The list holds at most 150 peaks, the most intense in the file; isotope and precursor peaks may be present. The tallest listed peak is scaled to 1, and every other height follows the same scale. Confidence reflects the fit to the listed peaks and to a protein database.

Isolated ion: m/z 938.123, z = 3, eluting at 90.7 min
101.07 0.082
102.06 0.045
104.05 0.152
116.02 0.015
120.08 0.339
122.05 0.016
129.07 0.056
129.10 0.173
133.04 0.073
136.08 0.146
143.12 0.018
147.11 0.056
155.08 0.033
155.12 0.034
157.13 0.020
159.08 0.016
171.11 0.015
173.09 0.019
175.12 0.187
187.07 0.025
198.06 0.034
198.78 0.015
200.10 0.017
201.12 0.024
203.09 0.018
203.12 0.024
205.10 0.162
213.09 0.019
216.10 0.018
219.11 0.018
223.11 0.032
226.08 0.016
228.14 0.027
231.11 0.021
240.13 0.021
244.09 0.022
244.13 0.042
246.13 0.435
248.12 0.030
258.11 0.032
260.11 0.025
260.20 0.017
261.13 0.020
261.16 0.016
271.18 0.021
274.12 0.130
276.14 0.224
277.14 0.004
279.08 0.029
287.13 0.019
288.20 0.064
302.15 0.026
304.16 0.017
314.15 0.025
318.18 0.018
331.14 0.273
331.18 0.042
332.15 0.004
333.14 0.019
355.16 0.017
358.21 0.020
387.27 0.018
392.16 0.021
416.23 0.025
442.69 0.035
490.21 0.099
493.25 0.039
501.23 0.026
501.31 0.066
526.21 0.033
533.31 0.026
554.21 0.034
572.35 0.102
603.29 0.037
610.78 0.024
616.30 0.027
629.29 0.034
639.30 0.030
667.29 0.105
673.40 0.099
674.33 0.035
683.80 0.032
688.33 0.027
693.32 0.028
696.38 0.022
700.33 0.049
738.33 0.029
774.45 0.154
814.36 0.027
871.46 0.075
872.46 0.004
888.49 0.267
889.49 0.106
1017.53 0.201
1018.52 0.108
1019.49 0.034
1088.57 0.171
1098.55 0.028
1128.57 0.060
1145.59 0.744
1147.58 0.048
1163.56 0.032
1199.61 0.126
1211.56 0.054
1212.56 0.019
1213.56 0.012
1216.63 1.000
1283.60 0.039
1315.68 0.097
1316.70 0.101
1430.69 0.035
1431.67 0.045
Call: FGAMM(+15.99)LAQDKADAMVAGAENTTANVLR
Match confidence: leaning
Competing matches: FGAM(+15.99)MLAQDKADAMVAGAENTTANVLR (doubtful)
Same sequence; the site is what is uncertain.
Protein: Phosphate acetyltransferase (HMPREF9195_00377, A0AA87NUD3) | Neutral mass: 2811.347 Da
Matched peaks (best match): 101.07 (imm(Q)) | 102.06 (imm(E)) | 104.05 (imm(M)) | 120.08 (imm(F)) | 129.07 (int GA) | 143.12 (int VA-CO) | 155.08 (int TA-H2O) | 159.08 (int AD-CO) | 171.11 (int VA) | 173.09 (int TA) | 175.12 (y1) | 187.07 (int AD) | 200.10 (int AQ) | 203.09 (int AM) | 203.12 (int MV-CO) | 205.10 (b2) | 216.10 (int NT) | 228.14 (int VAG) | 231.11 (int MV) | 244.09 (int QD) | 244.13 (int DK) | 258.11 (int ADA) | 260.11 (int GAM) | 261.13 (int M(+15.99)L) | 271.18 (y2-NH3) | 276.14 (b3) | 277.14 (b3 iso1) | 279.08 (int MM(+15.99)) | 287.13 (int TAN) | 288.20 (y2) | 302.15 (int AMV) | 387.27 (y3) | 490.21 (b5-CH4SO) | 501.31 (y4) | 554.21 (b5) | 572.35 (y5) | 603.29 (b6-CH4SO) | 639.30 (a6) | 667.29 (b6) | 673.40 (y6) | 674.33 (b7-CH4SO) | 738.33 (b7) | 774.45 (y7) | 871.46 (y8-NH3) | 888.49 (y8) | 1017.53 (y9) | 1088.57 (y10) | 1128.57 (y11-NH3) | 1145.59 (y11) | 1199.61 (y12-NH3) | 1216.63 (y12) | 1315.68 (y13)

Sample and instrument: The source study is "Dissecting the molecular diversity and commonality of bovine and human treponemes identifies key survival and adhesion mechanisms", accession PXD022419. Conditions of this sample: organism: Treponema sp. T19; material: cell pellet. Proteins were digested with trypsin. Mass spectrometer: Q Exactive.